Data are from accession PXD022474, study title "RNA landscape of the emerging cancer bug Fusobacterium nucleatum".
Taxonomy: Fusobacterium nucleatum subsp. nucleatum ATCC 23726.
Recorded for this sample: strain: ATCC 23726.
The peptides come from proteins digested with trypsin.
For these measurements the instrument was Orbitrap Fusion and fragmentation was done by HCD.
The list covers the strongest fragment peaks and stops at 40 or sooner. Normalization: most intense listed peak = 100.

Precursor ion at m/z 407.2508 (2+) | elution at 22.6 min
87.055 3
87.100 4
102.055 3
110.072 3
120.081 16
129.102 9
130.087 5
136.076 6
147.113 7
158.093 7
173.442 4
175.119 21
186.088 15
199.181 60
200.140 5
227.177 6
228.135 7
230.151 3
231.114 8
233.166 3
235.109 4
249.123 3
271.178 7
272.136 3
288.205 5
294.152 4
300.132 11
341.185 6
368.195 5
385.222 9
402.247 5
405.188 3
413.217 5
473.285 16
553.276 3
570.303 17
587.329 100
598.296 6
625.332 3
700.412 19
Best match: LINANIR
Confidence: 0.99
Elemental formula: C35H64N12O10 | Precursor error: +0.3 ppm | Bond coverage: 6 of 6 | From protein: Nucleotide sugar dehydrogenase (wbtE, D5RFH2) | Precursor neutral mass: 812.487 Da | Stretches of unproven order: none
Interpreted peaks: 87.055: imm(N), 158.093: y1-NH3, 175.119: y1, 186.088: internal NA, 199.181: a2, 200.140: internal IN-CO, 227.177: b2, 228.135: internal IN, 271.178: y2-NH3, 288.205: y2, 300.132: internal NAN, 385.222: y3-NH3, 402.247: y3, 413.217: internal INAN, 473.285: y4, 570.303: y5-NH3, 587.329: y5, 700.412: y6